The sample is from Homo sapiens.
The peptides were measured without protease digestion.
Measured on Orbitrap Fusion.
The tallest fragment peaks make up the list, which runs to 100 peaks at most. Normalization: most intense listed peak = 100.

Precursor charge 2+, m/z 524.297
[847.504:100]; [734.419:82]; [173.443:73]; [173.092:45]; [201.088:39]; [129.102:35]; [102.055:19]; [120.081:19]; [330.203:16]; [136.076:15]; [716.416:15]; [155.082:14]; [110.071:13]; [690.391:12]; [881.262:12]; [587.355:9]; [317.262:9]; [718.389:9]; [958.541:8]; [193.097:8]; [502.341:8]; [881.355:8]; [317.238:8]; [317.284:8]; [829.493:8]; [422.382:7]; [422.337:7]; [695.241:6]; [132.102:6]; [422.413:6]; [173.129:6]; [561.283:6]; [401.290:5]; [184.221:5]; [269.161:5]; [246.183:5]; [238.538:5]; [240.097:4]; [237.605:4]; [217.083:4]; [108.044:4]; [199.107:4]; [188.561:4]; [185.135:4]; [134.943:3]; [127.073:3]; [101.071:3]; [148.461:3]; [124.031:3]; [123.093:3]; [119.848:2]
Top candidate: AELFRTPTL
Probability correct: 99%
Mods: none
Calculated monoisotopic mass: 1046.5760 Da
Matched intensity: 55%
Cleavages seen: 5 of 8
Source protein: Meiotic recombination protein REC8 homolog (REC8, O95072)
Species: Homo sapiens
Observed mass: 1046.579 Da
Identified fragments:
mz,ion
102.06,Imm-E
120.08,Imm-F
132.10,y1
173.09,a2
199.11,internal TP
201.09,b2
330.20,y3
587.36,y5
690.39,a6
716.42,y6-H2O
718.39,b6
734.42,y6
829.49,y7-H2O
847.50,y7
958.54,y8-H2O